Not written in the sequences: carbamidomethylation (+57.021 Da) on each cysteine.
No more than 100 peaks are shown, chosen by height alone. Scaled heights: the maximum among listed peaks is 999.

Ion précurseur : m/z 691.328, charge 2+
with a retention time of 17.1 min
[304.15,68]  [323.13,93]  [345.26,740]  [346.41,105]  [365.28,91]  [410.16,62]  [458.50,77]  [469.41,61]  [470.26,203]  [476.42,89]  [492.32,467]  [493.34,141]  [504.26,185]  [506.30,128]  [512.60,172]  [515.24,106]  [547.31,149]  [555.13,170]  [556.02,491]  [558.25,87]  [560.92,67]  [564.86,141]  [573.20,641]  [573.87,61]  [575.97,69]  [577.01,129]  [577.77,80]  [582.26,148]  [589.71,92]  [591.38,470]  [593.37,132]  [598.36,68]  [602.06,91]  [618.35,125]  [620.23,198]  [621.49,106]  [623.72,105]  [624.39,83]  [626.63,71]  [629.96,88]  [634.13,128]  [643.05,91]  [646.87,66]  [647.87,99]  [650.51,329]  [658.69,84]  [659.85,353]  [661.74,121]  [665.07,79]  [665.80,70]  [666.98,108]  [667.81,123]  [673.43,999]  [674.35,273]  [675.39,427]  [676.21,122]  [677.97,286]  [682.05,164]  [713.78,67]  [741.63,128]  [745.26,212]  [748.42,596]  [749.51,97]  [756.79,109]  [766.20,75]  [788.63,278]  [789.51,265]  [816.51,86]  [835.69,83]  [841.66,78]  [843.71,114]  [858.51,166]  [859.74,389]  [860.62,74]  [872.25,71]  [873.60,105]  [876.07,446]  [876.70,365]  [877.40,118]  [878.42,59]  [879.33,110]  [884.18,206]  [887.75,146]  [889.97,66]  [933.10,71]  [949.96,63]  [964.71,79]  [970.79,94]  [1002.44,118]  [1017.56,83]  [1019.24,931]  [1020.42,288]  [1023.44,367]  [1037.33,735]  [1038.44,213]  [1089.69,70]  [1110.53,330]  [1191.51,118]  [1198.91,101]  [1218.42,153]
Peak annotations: 345.26: y3; 492.32: y4; 620.23: y5; 748.42: y6; 876.70: y7; 1023.44: y8; 1110.53: y9; 556.02: y9++; 591.38: y10++; 506.30: b5; 634.13: b6; 1037.33: b9; 745.26: b7-NH3; 493.34: y4 isotope; 749.51: y6 isotope; 1038.44: b9 isotope
Top candidate: EAASFQQQM[Oxidation]PTK
Assignment confidence: 0.99
Lower-ranked matches: none close
Formula: C58H92N16O21S; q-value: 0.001; Protein: Eukaryotic translation initiation factor 3 subunit A (Tb07.2F2.320, Q57VK2); Protein positions: 728-739; Taxon: Trypanosoma brucei; Observed mass: 1380.641 Da; Residues whose order the peaks leave open: E1-A2, P10-K12

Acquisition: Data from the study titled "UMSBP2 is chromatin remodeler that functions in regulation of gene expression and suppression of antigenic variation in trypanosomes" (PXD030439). Species sampled: Trypanosoma brucei. Experimental condition: material: cell lysate; treatment: affinity pull-down with TbUMSBP2 bait; extract: high-salt eluate, SDS-PAGE gel band, tryptic digest. Protein digestion was performed with trypsin. Spectra from LTQ Orbitrap, fragmentation method CID. The fragment scans are low resolution (about ±0.5 m/z).